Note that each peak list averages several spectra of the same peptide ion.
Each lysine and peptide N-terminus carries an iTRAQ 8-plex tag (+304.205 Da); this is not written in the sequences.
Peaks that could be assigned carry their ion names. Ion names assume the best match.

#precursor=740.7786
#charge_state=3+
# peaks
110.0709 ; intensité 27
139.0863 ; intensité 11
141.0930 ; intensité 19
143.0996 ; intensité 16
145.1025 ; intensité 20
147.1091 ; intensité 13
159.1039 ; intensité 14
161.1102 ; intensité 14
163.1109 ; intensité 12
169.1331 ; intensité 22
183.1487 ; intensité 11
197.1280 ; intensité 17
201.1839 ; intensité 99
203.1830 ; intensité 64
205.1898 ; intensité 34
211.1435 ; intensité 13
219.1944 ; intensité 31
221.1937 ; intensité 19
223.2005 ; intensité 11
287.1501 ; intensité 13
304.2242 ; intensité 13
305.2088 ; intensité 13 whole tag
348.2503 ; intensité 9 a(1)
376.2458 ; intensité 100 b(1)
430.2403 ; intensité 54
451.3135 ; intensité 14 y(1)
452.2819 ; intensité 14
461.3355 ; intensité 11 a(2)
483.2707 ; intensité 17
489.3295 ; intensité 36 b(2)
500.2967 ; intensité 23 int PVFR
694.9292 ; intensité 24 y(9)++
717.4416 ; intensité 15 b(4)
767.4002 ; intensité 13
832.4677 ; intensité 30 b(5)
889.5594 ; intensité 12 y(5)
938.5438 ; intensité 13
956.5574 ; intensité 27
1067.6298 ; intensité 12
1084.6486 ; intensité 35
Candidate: ALLDDPVFRPLVEK (confidence 0.90)
Modifications: only the fixed ones | Matched intensity: 30% | From protein: L-ascorbate peroxidase 1, cytosolic (APX1, Q05431) | Protein positions: 210-223 | Stretches of unproven order: L3-D4, P6-R9, P10-E13

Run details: Sample: Arabidopsis thaliana. These are HCD spectra.